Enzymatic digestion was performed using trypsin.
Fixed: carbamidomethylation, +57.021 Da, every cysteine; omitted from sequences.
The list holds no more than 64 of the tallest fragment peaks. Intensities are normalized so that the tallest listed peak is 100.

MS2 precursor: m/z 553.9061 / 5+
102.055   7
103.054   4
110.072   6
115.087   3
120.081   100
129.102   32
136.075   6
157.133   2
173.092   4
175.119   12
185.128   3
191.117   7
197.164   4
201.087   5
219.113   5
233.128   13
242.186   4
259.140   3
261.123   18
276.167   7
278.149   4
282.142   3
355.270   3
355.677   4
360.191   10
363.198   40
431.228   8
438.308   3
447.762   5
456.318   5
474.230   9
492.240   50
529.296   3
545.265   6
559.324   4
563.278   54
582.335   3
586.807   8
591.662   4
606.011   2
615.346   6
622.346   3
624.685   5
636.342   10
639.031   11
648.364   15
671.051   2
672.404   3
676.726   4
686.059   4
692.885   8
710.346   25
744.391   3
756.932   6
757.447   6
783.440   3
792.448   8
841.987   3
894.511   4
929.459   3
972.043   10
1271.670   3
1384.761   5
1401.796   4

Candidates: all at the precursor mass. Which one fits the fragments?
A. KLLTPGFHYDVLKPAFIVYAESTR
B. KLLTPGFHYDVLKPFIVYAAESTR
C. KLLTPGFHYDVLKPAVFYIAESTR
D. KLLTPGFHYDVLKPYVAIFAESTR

Chosen: D (KLLTPGFHYDVLKPYVAIFAESTR). In terms of matched b and y ions, the counts are 19 for A, 19 for B, 19 for C and 25 for D.

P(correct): 0.99
Matched peaks: {"102.06": "Imm-E", "110.07": "Imm-H", "120.08": "Imm-F", "136.08": "Imm-Y", "157.13": "int AI-CO", "173.09": "int AE-CO", "175.12": "y1", "185.13": "int AI", "191.12": "int FA-CO", "201.09": "int AE", "219.11": "int FA", "233.13": "int PY-CO", "242.19": "b2", "259.14": "y2-NH3", "261.12": "int PY", "276.17": "y2", "282.14": "y5(2+)", "355.27": "b3", "355.68": "y6(2+)", "360.19": "int PYV", "363.20": "y3", "431.23": "int PYVA", "438.31": "b4-H2O", "447.76": "b8(2+)", "456.32": "b4", "474.23": "y4-H2O", "492.24": "y4", "529.30": "b9(2+)", "545.27": "y5-H2O", "563.28": "y5", "586.81": "b10(2+)", "591.66": "b15(3+)", "624.69": "b16(3+)", "636.34": "b11(2+)", "648.36": "b17(3+)", "686.06": "b18(3+)", "692.89": "b12(2+)", "710.35": "y6", "756.93": "b13(2+)", "894.51": "b8", "972.04": "b17(2+)", "1271.67": "b11", "1384.76": "b12"}